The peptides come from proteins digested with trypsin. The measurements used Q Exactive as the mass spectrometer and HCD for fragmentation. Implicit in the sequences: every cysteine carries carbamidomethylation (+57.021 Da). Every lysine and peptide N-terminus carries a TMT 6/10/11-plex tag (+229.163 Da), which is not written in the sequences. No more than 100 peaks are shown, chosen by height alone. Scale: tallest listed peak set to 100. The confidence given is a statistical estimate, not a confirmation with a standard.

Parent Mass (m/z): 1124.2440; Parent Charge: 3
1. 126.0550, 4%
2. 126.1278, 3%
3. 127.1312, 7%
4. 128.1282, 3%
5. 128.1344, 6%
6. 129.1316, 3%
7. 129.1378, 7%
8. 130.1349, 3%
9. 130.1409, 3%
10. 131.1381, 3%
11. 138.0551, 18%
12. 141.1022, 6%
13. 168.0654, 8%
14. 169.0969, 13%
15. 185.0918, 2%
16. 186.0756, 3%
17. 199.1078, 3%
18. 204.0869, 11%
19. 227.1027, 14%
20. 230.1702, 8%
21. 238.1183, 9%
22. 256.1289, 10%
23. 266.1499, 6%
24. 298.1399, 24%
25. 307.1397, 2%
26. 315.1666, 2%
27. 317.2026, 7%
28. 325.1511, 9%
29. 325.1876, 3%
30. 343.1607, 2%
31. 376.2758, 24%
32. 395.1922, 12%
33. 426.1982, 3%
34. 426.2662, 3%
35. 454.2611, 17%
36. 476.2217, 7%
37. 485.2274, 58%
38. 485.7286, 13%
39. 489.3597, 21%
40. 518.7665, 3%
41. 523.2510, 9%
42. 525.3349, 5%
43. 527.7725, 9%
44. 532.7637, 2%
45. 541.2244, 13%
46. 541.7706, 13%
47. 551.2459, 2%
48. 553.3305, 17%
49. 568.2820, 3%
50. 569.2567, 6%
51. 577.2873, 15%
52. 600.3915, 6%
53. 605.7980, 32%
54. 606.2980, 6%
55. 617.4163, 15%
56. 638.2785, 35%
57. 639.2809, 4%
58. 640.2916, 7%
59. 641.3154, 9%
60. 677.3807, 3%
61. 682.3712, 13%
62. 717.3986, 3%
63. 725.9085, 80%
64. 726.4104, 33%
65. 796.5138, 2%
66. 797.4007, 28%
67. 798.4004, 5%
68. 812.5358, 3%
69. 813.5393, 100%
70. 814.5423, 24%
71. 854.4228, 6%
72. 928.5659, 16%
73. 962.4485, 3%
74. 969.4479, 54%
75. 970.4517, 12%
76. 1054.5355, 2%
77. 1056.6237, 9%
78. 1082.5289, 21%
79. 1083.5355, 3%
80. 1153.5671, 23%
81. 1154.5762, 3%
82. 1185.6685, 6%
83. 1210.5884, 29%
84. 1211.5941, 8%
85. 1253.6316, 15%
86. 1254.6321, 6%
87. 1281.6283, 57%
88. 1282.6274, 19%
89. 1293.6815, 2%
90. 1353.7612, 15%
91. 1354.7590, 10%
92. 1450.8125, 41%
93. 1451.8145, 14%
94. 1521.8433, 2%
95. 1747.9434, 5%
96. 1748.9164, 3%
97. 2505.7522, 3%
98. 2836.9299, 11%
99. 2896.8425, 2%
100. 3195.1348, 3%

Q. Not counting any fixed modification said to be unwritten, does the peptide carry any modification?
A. No modification to report.

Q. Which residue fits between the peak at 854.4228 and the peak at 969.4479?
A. The step is 115.0251; aspartate (D) has residue mass 115.0269 and matches it.

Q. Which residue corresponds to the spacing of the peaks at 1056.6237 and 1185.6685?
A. For a gap of 129.0448, the match is glutamate (E), with residue mass 129.0426.

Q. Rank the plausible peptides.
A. {"SHVEDGDIAGAPASSPEAPPAEQDPVQLK": "confident"}

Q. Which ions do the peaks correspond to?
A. 126.1278 is reporter ion; 127.1312 is reporter ion; 128.1282 is reporter ion; 128.1344 is reporter ion; 129.1316 is reporter ion; 129.1378 is reporter ion; 130.1349 is reporter ion; 130.1409 is reporter ion; 131.1381 is reporter ion; 141.1022 is internal-AP-28; 169.0969 is internal-AP; 185.0918 is internal-SP; 199.1078 is internal-PE-28; 227.1027 is internal-PE; 230.1702 is intact tag; 238.1183 is internal-PAS-18; 256.1289 is internal-PAS; 266.1499 is internal-APP; 298.1399 is internal-PEA; 317.2026 is b1; 325.1876 is internal-PVQ; 343.1607 is internal-PASS; 376.2758 is y1; 395.1922 is internal-PEAP; 426.1982 is internal-PAEQ; 426.2662 is a2; 454.2611 is b2; 476.2217 is b7-18^2; 485.2274 is b7^2; 485.7286 is b7^2 M+1; 489.3597 is y2; 523.2510 is internal-PPAEQ; 525.3349 is a3; 532.7637 is b8-18^2; 541.2244 is internal-PAEQD; 541.7706 is b8^2; 553.3305 is b3; 568.2820 is b9-18^2; 569.2567 is internal-PASSPE; 577.2873 is b9^2; 600.3915 is y3-17; 605.7980 is b10^2; 606.2980 is b10^2 M+1; 617.4163 is y3; 638.2785 is internal-PPAEQD; 639.2809 is internal-PPAEQD M+1; 641.3154 is b11^2; 677.3807 is y10^2; 682.3712 is b4; 717.3986 is y11-17^2; 725.9085 is y11^2; 726.4104 is y11^2 M+1; 796.5138 is y5-17; 797.4007 is b5; 798.4004 is b5 M+1; 813.5393 is y5; 814.5423 is y5 M+1; 854.4228 is b6; 928.5659 is y6; 969.4479 is b7; 970.4517 is b7 M+1; 1054.5355 is a8; 1056.6237 is y7; 1082.5289 is b8; 1083.5355 is b8 M+1; 1153.5671 is b9; 1154.5762 is b9 M+1; 1185.6685 is y8; 1210.5884 is b10; 1211.5941 is b10 M+1; 1253.6316 is a11; 1254.6321 is a11 M+1; 1281.6283 is b11; 1282.6274 is b11 M+1; 1353.7612 is y10; 1354.7590 is y10 M+1; 1450.8125 is y11; 1451.8145 is y11 M+1; 1521.8433 is y12; 1747.9434 is y14

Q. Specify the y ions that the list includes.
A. y1, y2, y3, y5, y6, y7, y8, y10, y11, y12 and y14.

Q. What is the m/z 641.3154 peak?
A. m/z 641.3154 is b11^2: the first 11 residues (SHVEDGDIAGA), charge 2+.

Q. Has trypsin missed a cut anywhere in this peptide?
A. None present.

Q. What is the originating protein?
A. Ribosome-binding protein 1 (RRBP1, Q9P2E9), residues 1263 to 1291.